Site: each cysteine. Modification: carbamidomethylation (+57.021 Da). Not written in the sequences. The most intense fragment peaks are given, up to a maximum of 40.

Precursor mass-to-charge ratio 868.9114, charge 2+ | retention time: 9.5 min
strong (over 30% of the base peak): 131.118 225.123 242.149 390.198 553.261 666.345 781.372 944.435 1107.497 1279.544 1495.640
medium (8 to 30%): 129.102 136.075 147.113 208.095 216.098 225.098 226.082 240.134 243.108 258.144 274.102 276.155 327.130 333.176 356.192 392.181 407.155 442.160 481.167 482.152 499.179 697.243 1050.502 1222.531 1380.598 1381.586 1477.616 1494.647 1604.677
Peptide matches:
1. EKNWEAMEALASTEK [0.90]
Mods: none | Molecular formula: C74H117N19O27S | Monoisotopic mass: 1735.8087 Da | Matched intensity: 8% | Bond coverage: 4 of 14 | Residues whose order the peaks leave open: E1-K2, N3-E5, A6-T13
Assigned peaks: 129.102: y1-H2O, 240.134: b2-H2O, 147.113: y1, 276.155: y2, 258.144: b2, 1050.502: y10
Probable co-eluting peptide: IQNTGDYYDLYGGEK, 2+, precursor 868.39. Ions: 242.149: b2, 333.176: y3, 356.192: b3, 390.198: y4, 553.261: y5, 666.345: y6, 781.372: y7, 944.435: y8, 1107.497: y9, 1222.531: y10, 1279.544: y11, 1380.598: y12, 1494.647: y13

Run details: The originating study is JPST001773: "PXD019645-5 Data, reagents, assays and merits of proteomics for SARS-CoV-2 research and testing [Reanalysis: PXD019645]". Protease: trypsin. For these measurements the instrument was Orbitrap Fusion Lumos.